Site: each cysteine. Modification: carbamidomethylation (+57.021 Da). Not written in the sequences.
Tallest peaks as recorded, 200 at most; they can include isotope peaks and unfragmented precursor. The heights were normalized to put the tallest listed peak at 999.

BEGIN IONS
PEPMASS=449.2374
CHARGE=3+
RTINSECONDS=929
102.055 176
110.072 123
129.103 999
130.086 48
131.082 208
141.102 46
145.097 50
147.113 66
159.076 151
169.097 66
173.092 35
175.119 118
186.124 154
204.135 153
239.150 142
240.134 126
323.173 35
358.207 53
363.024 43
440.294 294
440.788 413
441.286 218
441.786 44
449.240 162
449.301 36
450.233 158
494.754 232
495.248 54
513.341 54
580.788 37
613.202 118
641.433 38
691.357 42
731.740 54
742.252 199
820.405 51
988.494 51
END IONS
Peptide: GKATPAEEEKTGK
How sure: 99%
Molecular formula: C56H96N16O22 | Monoisotopic mass: 1344.6885 Da | Error: +1.4 ppm | Share of listed intensity explained: 51% | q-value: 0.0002 | Precursor neutral mass: 1344.690 Da
Fragment matches:
147.113 y1
204.135 y2
691.357 y6
820.405 y7
988.494 y9
494.754 y9(2+)
580.788 y11(2+)
186.124 b2
358.207 b4
129.103 y1-H2O
130.086 y1-NH3
169.097 b2-NH3
239.150 b3-H2O
240.134 b3-NH3
449.240 precursor(3+)
102.055 immonium E

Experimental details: The sample was taken from Homo sapiens. The peptides result from digestion with trypsin. Acquisition details: instrument Q Exactive Plus, fragmentation HCD.